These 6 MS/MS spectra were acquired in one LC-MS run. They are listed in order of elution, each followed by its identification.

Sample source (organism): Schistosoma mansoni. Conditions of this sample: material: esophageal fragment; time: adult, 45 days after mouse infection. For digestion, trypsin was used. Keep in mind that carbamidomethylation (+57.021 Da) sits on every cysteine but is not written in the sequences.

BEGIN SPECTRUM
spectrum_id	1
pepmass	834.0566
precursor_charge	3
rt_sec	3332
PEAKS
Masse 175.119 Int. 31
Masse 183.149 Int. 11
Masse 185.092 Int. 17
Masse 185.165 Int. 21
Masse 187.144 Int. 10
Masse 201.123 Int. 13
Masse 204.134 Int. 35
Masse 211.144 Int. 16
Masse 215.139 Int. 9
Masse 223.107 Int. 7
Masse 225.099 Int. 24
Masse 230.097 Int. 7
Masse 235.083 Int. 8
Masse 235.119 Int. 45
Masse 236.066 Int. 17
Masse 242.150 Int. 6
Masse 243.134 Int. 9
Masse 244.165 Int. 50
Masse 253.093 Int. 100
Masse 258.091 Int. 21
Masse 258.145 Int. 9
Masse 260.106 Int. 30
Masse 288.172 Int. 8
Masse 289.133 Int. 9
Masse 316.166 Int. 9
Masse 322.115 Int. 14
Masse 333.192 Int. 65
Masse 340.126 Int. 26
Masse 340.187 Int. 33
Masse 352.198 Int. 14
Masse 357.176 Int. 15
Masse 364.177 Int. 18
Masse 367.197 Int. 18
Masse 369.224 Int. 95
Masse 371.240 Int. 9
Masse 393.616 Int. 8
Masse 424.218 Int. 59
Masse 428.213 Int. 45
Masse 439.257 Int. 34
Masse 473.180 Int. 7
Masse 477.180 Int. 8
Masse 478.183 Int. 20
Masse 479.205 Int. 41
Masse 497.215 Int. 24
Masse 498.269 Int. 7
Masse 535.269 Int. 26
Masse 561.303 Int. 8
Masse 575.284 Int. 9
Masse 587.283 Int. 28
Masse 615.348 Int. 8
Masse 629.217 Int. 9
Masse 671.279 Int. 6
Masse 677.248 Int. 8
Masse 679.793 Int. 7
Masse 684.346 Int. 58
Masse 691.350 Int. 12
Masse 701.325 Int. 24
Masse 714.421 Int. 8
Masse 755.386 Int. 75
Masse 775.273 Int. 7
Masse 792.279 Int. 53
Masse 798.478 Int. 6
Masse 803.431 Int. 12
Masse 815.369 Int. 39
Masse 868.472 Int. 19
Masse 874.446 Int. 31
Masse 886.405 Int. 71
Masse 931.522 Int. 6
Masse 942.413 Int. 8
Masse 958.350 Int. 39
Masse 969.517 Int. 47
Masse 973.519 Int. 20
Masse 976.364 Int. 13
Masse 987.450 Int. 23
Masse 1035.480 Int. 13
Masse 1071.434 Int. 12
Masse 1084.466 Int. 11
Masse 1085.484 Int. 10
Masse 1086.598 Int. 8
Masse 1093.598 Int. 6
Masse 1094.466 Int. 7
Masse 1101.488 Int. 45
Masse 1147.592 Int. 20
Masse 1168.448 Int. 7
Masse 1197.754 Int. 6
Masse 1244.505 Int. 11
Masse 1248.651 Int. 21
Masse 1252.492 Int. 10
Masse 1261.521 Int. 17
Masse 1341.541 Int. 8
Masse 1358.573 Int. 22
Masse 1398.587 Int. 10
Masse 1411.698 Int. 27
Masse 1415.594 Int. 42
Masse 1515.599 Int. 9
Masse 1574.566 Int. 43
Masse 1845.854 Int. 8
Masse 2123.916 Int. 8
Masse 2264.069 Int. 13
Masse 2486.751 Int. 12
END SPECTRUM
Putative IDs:
- DHSSYSDPSIYTTDKLEIDWK: confident
Modifications: none
Elemental formula: C111H162N26O40
From protein: Leukotriene A4 hydrolase (M01 family) (G4M023)
Position in protein: 6-26
Order taken from the database: D1-H2, S4-S6, P8-S9, T13-D14, L16-E17, I18-D19, W20-K21
Matched peaks:
225.099,a2+
235.083,b2-H2O+
253.093,b2+
316.166,y2-NH3+
322.115,b3-H2O+
333.192,y2+
340.126,b3+
561.303,y4+
677.248,b6+
792.279,b7+
803.431,y6+
931.522,y7+
958.350,b9-H2O+
976.364,b9+
1071.434,b10-H2O+
1147.592,y9+
1248.651,y10+
1252.492,b11+
1411.698,y11+
Probable second peptide in the scan: HPFDPPSGMQKPTVEDTSDDSVTLAWEPPR, charge 4, m/z 834.89; its peaks: y1+ 175.119, b2+ 235.119, y3+ 369.224, b4+ 497.215, y4+ 498.269, y5+ 684.346, y6+ 755.386, y7+ 868.472, y8+ 969.517, b10+ 1094.466

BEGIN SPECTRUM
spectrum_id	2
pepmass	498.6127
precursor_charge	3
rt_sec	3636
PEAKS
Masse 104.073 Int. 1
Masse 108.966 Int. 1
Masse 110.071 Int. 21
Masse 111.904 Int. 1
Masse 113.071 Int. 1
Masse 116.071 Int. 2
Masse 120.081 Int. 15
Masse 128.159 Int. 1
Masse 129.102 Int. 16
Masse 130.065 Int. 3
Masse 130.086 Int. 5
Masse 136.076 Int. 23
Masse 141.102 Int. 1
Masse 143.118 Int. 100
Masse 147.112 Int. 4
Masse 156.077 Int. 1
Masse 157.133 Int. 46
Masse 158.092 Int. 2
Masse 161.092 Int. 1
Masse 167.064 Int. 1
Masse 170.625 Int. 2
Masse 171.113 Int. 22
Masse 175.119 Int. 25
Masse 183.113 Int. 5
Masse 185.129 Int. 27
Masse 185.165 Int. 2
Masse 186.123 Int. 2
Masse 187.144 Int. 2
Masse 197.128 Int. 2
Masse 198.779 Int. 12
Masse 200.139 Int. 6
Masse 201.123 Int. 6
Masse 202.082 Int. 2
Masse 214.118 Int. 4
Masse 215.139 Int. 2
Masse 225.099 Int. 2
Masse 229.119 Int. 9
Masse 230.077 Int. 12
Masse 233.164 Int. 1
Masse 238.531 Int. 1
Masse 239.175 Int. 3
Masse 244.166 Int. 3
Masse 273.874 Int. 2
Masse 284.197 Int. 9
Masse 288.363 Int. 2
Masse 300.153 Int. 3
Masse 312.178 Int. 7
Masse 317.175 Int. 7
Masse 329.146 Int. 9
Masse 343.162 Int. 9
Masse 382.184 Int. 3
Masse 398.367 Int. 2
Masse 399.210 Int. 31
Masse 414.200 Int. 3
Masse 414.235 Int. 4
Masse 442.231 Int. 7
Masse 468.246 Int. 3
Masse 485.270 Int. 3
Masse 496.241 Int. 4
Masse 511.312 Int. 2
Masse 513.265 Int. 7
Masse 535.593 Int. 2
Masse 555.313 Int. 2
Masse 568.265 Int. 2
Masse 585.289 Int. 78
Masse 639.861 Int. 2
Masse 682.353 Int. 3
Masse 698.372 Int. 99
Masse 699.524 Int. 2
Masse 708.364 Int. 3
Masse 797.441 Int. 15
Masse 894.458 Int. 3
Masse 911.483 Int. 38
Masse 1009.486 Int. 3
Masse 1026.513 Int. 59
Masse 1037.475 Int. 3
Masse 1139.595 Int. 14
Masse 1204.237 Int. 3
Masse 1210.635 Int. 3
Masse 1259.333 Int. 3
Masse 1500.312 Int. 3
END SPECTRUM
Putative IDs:
- GIIAIDNVLWSHR: confident
Modifications: none
Elemental formula: C68H108N20O18
Order taken from the database: G1-I2
Matched peaks:
110.071,immonium H
143.118,a2+
157.133,internal IA-CO
158.092,y1-NH3+
171.113,b2+
175.119,y1+
185.129,internal IA
186.123,internal NV-CO
201.123,internal ID-CO
202.082,internal DN-CO
214.118,internal NV
225.099,internal SH
229.119,internal ID
230.077,internal DN
284.197,b3+
300.153,internal AID
312.178,y2+
329.146,internal DNV
343.162,internal IDN
382.184,y3-NH3+
399.210,y3+
414.200,internal AIDN
442.231,internal IDNV
568.265,y4-NH3+
585.289,y4+
698.372,y5+
797.441,y6+
894.458,y7-NH3+
911.483,y7+
1009.486,y8-NH3+
1026.513,y8+
1139.595,y9+
1210.635,y10+

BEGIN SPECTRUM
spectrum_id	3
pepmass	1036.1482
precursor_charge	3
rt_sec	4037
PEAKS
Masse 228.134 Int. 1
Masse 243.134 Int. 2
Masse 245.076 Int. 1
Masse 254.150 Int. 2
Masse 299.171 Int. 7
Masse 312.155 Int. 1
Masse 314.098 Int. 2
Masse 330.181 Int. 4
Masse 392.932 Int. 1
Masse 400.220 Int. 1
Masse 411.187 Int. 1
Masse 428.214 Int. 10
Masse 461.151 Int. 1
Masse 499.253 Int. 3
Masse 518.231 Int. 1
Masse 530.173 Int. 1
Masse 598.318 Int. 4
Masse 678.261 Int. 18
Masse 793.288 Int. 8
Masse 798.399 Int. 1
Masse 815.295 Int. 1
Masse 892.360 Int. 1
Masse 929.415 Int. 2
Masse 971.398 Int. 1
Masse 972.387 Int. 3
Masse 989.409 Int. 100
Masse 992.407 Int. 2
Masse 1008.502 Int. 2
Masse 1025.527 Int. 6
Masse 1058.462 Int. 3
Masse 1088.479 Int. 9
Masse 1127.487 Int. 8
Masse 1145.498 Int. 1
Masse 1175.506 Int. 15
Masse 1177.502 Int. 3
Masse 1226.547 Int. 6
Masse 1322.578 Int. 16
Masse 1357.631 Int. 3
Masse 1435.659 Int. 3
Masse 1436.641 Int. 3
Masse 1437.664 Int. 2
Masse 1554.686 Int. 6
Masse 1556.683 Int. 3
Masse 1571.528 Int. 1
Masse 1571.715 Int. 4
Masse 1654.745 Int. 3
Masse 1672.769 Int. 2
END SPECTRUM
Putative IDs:
- ANLEPSSVQVSEDESVIFSVPVDCGNGDR: probable
Modifications: only the fixed ones
Elemental formula: C129H204N36O51S
From protein: Putative titin (G4V6G9)
Position in protein: 293-321
Order taken from the database: A1-L3, P5-V8, Q9-V10, S11-V16, G25-R29
Matched peaks:
228.134,internal NL
243.134,internal LE
245.076,internal ED
299.171,b3+
312.155,internal PVD
400.220,a4+
411.187,b4-NH3+
428.214,b4+
461.151,internal SEDE
499.253,internal PSSVQ
518.231,y5+
598.318,internal PSSVQV
678.261,y6+
793.288,y7+
798.399,b8+
892.360,y8+
971.398,y9-H2O+
972.387,y9-NH3+
989.409,y9+
1008.502,b10-NH3+
1025.527,b10+
1088.479,y10+
1175.506,y11+
1322.578,y12+
1435.659,y13+
1554.686,b15-H2O+
1654.745,b16-NH3+

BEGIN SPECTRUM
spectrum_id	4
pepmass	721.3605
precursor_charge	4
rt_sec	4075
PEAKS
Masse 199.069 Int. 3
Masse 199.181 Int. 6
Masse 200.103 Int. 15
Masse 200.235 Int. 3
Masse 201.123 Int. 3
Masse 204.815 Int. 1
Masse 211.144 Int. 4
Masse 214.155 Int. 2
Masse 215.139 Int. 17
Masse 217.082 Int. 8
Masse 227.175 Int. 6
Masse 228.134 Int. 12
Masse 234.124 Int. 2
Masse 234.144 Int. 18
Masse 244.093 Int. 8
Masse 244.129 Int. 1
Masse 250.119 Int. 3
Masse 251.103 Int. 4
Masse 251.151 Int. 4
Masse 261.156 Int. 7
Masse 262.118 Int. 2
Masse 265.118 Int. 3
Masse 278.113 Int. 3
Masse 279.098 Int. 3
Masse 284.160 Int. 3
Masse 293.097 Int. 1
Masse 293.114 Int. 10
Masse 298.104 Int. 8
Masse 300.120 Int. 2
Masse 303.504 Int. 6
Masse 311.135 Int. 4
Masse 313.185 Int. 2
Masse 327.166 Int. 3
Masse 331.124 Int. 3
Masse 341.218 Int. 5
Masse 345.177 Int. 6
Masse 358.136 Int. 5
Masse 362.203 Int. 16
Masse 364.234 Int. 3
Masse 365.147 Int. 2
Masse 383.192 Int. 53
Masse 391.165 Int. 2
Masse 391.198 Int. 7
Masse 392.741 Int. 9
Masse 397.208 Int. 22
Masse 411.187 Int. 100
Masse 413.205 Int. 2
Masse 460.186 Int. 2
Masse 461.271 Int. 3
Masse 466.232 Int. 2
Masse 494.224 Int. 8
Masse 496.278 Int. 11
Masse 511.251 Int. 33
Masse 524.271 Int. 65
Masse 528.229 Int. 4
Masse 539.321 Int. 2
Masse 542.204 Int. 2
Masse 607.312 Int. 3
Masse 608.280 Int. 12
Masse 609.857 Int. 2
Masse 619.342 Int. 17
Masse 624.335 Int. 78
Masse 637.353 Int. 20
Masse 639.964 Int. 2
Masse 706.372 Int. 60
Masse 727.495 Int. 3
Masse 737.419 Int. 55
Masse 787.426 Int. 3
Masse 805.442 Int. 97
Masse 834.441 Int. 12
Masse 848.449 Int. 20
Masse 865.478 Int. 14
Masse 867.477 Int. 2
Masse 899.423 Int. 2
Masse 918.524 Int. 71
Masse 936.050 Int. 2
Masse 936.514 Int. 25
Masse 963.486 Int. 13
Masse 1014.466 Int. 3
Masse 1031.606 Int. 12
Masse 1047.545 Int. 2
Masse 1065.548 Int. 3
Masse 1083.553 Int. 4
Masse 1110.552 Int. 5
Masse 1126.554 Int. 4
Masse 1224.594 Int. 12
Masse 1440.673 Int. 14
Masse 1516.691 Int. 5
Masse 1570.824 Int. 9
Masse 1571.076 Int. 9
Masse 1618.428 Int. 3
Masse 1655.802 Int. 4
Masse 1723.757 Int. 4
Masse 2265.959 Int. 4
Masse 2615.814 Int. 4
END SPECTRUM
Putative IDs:
- LTSENFELLHINQDYEAQILNYSK: probable
Modifications: none
Elemental formula: C129H196N32O43
Order taken from the database: L1-T2, S3-L9, H10-Y15, S23-K24
Matched peaks:
215.139,b2+
234.144,y2+
284.160,b3-H2O+
313.185,internal AQI
331.124,internal SEN
341.218,internal ILN
358.136,internal NQD
364.234,internal LLH
365.147,internal NYS
391.165,internal ENF
391.198,internal LNY
397.208,y3+
413.205,b4-H2O+
494.224,y4-NH3+
511.251,y4+
528.229,b5-NH3+
607.312,y5-NH3+
624.335,y5+
737.419,y6+
848.449,y7-NH3+
865.478,y7+
936.514,y8+
1047.545,b9+
1065.548,y9+

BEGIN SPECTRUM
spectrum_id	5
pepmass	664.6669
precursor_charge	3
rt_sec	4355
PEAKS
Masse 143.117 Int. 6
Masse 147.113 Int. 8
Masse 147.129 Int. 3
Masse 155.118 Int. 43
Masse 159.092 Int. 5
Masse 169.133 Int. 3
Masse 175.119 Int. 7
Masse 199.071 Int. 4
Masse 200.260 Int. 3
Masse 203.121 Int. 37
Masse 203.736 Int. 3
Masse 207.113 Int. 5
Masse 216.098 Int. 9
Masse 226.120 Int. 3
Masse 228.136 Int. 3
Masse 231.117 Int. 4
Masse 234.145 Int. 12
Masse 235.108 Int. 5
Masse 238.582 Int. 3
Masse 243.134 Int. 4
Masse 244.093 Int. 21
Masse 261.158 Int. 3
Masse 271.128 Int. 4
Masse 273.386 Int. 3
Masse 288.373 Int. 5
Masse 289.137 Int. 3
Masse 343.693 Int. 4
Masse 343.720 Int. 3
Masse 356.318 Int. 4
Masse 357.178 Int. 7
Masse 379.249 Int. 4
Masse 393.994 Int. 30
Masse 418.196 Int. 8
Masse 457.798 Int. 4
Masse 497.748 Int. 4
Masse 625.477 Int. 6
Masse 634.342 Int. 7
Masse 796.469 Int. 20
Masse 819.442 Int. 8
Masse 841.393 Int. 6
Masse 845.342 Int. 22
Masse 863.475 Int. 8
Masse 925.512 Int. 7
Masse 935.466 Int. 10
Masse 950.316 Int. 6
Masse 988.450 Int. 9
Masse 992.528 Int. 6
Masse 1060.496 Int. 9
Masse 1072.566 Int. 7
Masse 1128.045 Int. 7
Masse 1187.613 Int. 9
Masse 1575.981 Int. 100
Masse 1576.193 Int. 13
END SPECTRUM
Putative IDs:
- VMNEIFADFEHQLALSK: probable
Modifications: none
Elemental formula: C90H138N22O27S
Order taken from the database: V1-M2, N3-A7, D8-F9, H11-L15
Matched peaks:
147.113,y1+
203.121,a2+
231.117,b2+
234.145,y2+
796.469,y7+
925.512,y8+
1187.613,y10+

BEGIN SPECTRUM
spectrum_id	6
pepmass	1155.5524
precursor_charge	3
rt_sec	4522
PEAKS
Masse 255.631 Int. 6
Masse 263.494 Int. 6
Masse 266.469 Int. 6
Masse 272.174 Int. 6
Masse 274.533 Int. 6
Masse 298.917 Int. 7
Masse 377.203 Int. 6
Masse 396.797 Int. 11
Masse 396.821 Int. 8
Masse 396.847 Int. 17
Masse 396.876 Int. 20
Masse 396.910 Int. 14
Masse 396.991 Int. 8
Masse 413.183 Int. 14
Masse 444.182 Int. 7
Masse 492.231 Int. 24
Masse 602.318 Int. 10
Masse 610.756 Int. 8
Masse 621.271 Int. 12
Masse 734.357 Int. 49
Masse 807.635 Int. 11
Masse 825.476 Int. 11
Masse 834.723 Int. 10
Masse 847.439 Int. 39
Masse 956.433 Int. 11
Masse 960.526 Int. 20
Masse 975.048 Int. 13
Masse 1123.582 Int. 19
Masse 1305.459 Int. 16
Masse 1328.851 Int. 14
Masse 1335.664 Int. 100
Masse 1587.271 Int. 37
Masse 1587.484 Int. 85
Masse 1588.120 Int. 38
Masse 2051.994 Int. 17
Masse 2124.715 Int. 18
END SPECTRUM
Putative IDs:
- ISTPEWPLFHSTDGFVSNNPDYLILEDETK: probable
Modifications: none
Elemental formula: C158H230N36O52
From protein: Family S9 non-peptidase homologue (S09 family) (A0A3Q0KMM5)
Position in protein: 608-637
Order taken from the database: I1-N19, P20-D21, E28-K30
Matched peaks:
377.203,y3+
413.183,internal PEW
492.231,y4+
602.318,internal PDYLI
621.271,y5+
734.357,y6+
847.439,y7+
960.526,y8+
1123.582,y9+
1335.664,y11+